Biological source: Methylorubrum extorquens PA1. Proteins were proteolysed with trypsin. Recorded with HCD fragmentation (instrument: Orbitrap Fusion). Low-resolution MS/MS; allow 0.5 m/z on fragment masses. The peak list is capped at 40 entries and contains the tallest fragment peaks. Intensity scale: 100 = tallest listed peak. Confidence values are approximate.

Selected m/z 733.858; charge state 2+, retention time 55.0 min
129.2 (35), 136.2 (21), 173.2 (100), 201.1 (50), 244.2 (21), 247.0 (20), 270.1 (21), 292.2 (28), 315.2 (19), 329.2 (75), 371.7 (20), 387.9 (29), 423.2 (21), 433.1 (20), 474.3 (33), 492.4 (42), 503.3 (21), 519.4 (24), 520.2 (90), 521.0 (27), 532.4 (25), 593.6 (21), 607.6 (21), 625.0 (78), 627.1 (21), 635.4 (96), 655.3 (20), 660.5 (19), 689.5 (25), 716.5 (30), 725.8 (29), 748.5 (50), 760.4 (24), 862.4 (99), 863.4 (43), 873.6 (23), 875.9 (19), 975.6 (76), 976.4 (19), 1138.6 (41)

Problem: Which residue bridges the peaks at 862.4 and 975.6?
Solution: A gap of 113.2 fits leucine or isoleucine (L/I), residue mass 113.1.

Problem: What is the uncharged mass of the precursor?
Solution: Neutral mass: 1465.701 Da; formula: (m/z − 1.00728) × 2.

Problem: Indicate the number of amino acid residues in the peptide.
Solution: Number of residues: 12.

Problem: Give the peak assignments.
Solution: {"Y immonium": 136.2, "a2": 173.2, "b2": 201.1, "b3": 329.2, "b4-H2O": 474.3, "b4": 492.4, "y4-NH3": 503.3, "y4": 520.2, "y4 13C": 521.0, "y5": 635.4, "prec-NH3²⁺": 725.8, "y6": 748.5, "y7": 862.4, "y7 13C": 863.4, "y8": 975.6, "y8 13C": 976.4, "y9": 1138.6}

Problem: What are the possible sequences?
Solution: {"SIQYLNLDGQC[+57.0215]R": "near certain, 99%"}

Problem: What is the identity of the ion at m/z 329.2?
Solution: The peak at m/z 329.2 belongs to b3, i.e. the first 3 residues (SIQ), charge 1+.

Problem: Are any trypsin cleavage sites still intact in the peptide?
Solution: No.